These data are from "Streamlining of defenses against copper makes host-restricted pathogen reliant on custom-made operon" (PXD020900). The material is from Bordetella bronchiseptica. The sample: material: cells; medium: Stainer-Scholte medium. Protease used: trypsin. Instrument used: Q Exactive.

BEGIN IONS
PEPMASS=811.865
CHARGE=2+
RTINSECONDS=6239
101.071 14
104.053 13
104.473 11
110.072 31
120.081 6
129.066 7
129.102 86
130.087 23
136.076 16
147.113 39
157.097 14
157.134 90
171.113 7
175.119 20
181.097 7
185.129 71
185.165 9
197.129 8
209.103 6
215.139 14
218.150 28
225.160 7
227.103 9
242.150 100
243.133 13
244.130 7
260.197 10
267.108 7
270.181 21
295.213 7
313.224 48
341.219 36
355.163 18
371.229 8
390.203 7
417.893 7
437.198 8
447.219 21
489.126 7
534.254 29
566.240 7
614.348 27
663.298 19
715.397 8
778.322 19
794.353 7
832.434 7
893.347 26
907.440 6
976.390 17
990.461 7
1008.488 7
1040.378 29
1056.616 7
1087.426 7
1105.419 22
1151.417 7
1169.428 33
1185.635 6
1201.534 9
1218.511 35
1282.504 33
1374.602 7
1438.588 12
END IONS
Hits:
1) AIGVLEM[Oxidation]DDESGGDAK	0.99
PTMs: oxidation on M7 | Matched intensity: 71% | Bond coverage: 13 of 15 | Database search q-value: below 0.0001 | Source protein: Inorganic pyrophosphatase (ppa, A0ABR4RBX6) | Position in protein: 90-105 | Protein's organism: Bordetella bronchiseptica
Fragment assignments: b3 (242.150), a2 (157.134), y1-H2O (129.102), b2 (185.129), a4 (313.224), y1 (147.113), b4 (341.219), y12-CH4SO (1218.511), y11 (1169.428), y12 (1282.504), y10 (1040.378), y6 (534.254), y2 (218.150), y9 (893.347), y1-NH3 (130.087), y5 (447.219), internal IGV (270.181), y7 (663.298), y8 (778.322), y10-CH4SO (976.390), internal LE-CO (215.139), internal GV (157.097), immonium M (104.053), internal LE (243.133), y14 (1438.588), y14-CH4SO (1374.602), internal IG (171.113), y11-H2O (1151.417), y4 (390.203)